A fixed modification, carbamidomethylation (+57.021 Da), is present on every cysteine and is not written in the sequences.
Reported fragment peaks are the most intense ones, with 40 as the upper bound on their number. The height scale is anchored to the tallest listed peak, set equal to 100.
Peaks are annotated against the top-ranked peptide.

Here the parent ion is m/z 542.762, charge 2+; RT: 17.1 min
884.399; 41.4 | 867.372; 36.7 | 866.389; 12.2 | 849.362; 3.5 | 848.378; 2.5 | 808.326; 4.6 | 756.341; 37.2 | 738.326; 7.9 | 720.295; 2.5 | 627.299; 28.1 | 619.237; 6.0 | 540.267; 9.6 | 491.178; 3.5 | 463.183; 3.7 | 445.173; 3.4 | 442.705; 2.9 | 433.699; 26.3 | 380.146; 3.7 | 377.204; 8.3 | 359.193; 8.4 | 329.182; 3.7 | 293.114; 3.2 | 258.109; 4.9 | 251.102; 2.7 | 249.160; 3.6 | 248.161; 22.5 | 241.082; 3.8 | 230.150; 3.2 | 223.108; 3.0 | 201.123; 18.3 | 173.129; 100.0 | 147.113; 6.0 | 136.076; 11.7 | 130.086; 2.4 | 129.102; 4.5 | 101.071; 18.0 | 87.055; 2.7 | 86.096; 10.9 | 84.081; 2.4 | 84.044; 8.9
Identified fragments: y1 147.113, y2 248.161, y3 377.204, y4 540.267, y5 627.299, y6 756.341, y7 884.399, y7 2+ 442.705, b2 201.123, b3 329.182, y1-H2O 129.102, y1-NH3 130.086, y2-H2O 230.150, y3-H2O 359.193, y6-H2O 738.326, y7-H2O 866.389, y7-NH3 867.372, y7-H2O 2+ 433.699, a2 173.129, internal-SY-CO 223.108, internal-SY 251.102, internal-QE 258.109, internal-YE 293.114, internal-ESY 380.146, imm E-H2O 84.044, imm K-NH3 84.081, imm L/I 86.096, imm Q 101.071, imm Y 136.076
Candidates:
1. SLQESYETK (secure, 99%)
PTMs: none
Formula: C46H73N11O19
Calculated mass: 1083.5084 Da
Intensity explained: 92%
Protein match: Inositol polyphosphate-related phosphatase domain-containing protein (TGME49_202200, S8GNW3)
Position in protein: 642-650

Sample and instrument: The sample is from Toxoplasma gondii ME49. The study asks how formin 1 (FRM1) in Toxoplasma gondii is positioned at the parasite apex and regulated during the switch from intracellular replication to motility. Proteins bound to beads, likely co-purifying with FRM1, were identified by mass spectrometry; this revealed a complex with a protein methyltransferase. Sample details: strain: ME49; extract: in-gel tryptic digest. The peptides come from proteins digested with trypsin. Mass spectrometer used: Orbitrap Eclipse.